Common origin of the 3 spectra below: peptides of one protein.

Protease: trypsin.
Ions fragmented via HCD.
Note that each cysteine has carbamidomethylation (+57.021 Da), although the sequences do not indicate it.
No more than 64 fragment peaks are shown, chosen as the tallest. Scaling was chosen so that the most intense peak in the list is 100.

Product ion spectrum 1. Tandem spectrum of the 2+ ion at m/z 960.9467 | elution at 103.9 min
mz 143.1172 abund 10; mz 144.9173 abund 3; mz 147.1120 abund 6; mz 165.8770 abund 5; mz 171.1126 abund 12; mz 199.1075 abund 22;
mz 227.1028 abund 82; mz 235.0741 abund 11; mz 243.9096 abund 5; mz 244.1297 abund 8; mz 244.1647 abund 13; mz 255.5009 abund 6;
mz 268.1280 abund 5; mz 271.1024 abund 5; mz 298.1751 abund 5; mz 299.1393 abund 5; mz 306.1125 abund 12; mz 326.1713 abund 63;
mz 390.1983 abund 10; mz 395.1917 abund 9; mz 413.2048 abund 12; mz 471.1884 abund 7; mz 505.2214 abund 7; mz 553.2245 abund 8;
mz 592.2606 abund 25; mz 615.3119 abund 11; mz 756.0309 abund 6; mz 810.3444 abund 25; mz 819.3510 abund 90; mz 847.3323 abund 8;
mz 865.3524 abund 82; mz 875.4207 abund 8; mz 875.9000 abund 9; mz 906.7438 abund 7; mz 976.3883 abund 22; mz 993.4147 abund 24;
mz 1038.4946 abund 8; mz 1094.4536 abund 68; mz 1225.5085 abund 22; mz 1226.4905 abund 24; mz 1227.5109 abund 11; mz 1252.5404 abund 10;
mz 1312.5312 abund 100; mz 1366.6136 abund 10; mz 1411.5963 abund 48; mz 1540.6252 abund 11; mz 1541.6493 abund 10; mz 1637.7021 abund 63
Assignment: GLLPEVSMTQGSESDNEK
Probability correct: 99%
Peak annotations:
ion	m/z
a2	143.1172
y1	147.1120
b2	171.1126
internal PE-CO	199.1075
internal PE	227.1028
internal PEV	326.1713
y3	390.1983
internal PEVS	413.2048
y4	505.2214
y5	592.2606
y15-H2O²⁺	810.3444
y15²⁺	819.3510
y8-H2O	847.3323
y8	865.3524
y16²⁺	875.9000
y9-NH3	976.3883
y9	993.4147
y10	1094.4536
y11	1225.5085
y12	1312.5312
y13	1411.5963
y14	1540.6252
y15	1637.7021

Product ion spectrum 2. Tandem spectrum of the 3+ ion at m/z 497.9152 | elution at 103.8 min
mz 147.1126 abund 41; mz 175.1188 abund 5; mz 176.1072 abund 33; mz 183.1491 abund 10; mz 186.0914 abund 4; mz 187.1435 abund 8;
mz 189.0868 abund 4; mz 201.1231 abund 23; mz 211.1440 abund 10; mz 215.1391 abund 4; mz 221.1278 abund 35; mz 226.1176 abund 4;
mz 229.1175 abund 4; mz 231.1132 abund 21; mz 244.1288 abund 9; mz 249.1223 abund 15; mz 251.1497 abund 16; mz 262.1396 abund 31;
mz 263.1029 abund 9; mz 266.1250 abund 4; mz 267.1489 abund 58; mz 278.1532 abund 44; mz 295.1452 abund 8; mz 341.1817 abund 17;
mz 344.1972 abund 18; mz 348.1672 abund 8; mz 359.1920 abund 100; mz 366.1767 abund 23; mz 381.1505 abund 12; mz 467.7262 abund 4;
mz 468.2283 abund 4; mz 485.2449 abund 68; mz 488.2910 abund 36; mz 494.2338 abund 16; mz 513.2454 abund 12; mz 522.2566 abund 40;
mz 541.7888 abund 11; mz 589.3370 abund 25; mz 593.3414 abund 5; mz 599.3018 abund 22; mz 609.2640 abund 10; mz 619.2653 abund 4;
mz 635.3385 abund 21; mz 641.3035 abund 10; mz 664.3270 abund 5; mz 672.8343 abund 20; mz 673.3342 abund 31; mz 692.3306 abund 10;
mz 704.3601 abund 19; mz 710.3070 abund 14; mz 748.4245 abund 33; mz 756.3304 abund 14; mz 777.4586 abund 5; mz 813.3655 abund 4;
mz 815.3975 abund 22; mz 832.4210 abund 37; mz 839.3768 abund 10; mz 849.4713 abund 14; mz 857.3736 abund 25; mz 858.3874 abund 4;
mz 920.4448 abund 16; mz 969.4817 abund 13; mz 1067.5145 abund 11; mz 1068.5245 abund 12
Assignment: FFDLHQDTPLMK
Probability correct: 99%
Peak annotations:
ion	m/z
y1	147.1126
a2	267.1489
y2	278.1532
b2	295.1452
internal DLH	366.1767
internal HQD	381.1505
y8²⁺	485.2449
y4	488.2910
internal DLHQ	494.2338
internal FDLH	513.2454
y9²⁺	541.7888
y5	589.3370
y10²⁺	599.3018
y11-NH3²⁺	664.3270
y11²⁺	672.8343
y11²⁺ M+1	673.3342
y6	704.3601
y7-NH3	815.3975
y7	832.4210
y8	969.4817

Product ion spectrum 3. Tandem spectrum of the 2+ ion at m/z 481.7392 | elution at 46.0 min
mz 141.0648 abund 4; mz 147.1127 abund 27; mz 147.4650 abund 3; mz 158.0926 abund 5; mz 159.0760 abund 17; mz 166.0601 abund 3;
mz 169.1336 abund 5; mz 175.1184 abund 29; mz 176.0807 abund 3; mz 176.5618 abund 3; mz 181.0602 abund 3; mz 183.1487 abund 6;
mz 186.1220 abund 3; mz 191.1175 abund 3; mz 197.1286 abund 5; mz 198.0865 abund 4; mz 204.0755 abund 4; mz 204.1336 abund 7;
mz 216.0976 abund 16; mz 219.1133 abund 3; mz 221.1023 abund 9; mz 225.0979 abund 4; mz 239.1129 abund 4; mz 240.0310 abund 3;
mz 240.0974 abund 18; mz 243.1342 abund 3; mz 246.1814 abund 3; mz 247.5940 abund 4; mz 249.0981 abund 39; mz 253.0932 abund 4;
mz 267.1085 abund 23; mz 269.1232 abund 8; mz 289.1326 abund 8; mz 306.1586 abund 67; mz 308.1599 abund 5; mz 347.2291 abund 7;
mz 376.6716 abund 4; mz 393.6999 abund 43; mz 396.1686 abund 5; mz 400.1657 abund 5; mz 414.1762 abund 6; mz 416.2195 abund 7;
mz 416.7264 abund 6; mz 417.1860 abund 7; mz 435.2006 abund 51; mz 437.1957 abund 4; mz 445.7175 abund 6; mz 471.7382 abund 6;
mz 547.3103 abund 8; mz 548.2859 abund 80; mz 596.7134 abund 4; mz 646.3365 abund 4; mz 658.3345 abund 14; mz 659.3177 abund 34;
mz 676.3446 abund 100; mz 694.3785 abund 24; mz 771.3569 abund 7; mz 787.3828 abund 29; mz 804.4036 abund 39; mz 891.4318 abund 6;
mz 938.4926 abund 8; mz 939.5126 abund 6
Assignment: ASQQLEMR
Probability correct: 99%
Peak annotations:
ion	m/z
b2-H2O	141.0648
y1-NH3	158.0926
b2	159.0760
y1	175.1184
internal SQ-H2O	198.0865
internal SQ	216.0976
internal LE	243.1342
b3-H2O	269.1232
y2-NH3	289.1326
y2	306.1586
y6-H2O²⁺	393.6999
y3-H2O	417.1860
y3	435.2006
y4	548.2859
y5-H2O	658.3345
y5-NH3	659.3177
y5	676.3446
y6	804.4036
y7	891.4318

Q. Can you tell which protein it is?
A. Adventurous gliding motility protein U (B9G79_11430, A0A1Z3N9J3, Bdellovibrio bacteriovorus).

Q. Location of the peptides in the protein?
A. GLLPEVSMTQGSESDNEK (27-44), FFDLHQDTPLMK (97-108), ASQQLEMR (1205-1212).

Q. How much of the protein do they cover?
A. 38 of the 1237 residues, or 3%.